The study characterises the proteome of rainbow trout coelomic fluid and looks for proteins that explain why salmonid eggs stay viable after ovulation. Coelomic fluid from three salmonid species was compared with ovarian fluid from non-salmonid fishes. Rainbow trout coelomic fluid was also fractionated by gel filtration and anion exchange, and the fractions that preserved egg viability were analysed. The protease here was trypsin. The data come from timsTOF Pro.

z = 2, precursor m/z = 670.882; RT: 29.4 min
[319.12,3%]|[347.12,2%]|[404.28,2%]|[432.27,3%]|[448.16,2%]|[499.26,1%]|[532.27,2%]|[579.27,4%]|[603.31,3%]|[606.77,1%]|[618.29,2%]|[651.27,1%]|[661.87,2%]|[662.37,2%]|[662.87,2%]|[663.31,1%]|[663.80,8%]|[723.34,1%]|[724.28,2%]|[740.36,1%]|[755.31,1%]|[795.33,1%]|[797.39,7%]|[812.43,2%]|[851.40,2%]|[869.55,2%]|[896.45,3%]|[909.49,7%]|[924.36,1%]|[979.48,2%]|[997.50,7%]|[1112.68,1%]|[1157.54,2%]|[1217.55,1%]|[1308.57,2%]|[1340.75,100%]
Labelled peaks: 812.43 (y7); 909.49 (y8 +P); 432.27 (b3 +FKR); 404.28 (a3); 661.87 (precursor-H2O^2); 662.37 (precursor-NH3^2); 1340.75 (precursor); 662.87 (precursor-NH3^2 iso1)
Sequences that fit:
1. FKRPPGWSPLR - 0.30
2. FKRPPGWSPIR - 0.30
These differ only by I and L, which have the same mass.
Precursor neutral mass: 1339.749 Da